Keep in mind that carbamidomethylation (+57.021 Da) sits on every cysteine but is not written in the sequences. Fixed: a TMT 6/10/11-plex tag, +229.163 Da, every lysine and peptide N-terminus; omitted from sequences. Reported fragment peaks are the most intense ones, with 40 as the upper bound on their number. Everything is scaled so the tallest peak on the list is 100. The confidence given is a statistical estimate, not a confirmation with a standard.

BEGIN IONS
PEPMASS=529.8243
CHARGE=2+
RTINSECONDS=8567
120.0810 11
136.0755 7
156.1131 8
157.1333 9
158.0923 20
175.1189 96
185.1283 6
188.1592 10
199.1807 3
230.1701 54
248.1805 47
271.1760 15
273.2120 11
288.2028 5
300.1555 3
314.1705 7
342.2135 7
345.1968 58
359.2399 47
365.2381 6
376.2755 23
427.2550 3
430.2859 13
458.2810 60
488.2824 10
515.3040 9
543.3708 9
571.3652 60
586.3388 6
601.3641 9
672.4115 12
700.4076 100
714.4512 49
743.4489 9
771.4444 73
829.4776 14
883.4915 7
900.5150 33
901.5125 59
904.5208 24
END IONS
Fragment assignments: 175.1189 is y1; 288.2028 is y2; 359.2399 is y3; 488.2824 is y4; 601.3641 is y5; 714.4512 is y6; 345.1968 is b1; 458.2810 is b2; 571.3652 is b3; 700.4076 is b4; 771.4444 is b5; 158.0923 is y1-NH3; 271.1760 is y2-NH3; 342.2135 is y3-NH3; 430.2859 is a2; 543.3708 is a3; 672.4115 is a4; 743.4489 is a5; 157.1333 is internal-AI-CO; 185.1283 is internal-AI; 314.1705 is internal-IEA; 427.2550 is internal-LIEA; 230.1701 is tag ion
Top candidate: DLIEAIR - 80% / DLLEALR - 15%
I/L variants: identical fragment masses.

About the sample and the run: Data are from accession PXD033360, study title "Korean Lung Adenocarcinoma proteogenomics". Biological source: Homo sapiens. Experimental condition: material: lung tissue; clinical group: never-smoker lung adenocarcinoma without EGFR or ALK alteration; extract: tryptic peptides, high-pH reversed-phase fraction, global proteome; fraction: 17. The protease used was trypsin. Fragment spectra were generated by HCD and measured on Q Exactive.